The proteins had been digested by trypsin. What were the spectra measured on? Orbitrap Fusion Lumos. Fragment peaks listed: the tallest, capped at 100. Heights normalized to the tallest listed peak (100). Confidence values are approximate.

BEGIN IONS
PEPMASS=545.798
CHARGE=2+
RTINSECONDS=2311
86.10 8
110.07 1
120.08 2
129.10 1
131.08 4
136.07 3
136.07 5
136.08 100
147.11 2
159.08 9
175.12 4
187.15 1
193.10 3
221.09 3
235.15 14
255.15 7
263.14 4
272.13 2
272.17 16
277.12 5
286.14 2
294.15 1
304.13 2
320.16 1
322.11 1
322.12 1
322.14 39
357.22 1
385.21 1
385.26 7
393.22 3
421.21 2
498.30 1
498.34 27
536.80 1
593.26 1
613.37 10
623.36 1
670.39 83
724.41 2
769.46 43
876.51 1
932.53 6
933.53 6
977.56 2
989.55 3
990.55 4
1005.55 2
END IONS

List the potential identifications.
TGYVGDIIPR
Est. probability: 0.99
Lower-ranked matches: none in contention

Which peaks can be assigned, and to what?
175.12 -> y1 | 272.17 -> y2 | 385.26 -> y3 | 498.34 -> y4 | 613.37 -> y5 | 670.39 -> y6 | 769.46 -> y7 | 932.53 -> y8 | 989.55 -> y9 | 159.08 -> b2 | 322.14 -> b3 | 421.21 -> b4 | 593.26 -> b6 | 255.15 -> y2-17 | 304.13 -> b3-18 | 131.08 -> a2 | 294.15 -> a3 | 393.22 -> a4 | 536.80 -> p-18^2+ | 193.10 -> internal GY-28 | 221.09 -> internal GY | 235.15 -> internal YV-28 | 263.14 -> internal YV | 272.13 -> internal VGD | 286.14 -> internal GDI | 320.16 -> internal GYV | 385.21 -> internal VGDI | 86.10 -> imm L/I | 136.08 -> imm Y | 933.53 -> y8 M+1 | 990.55 -> y9 M+1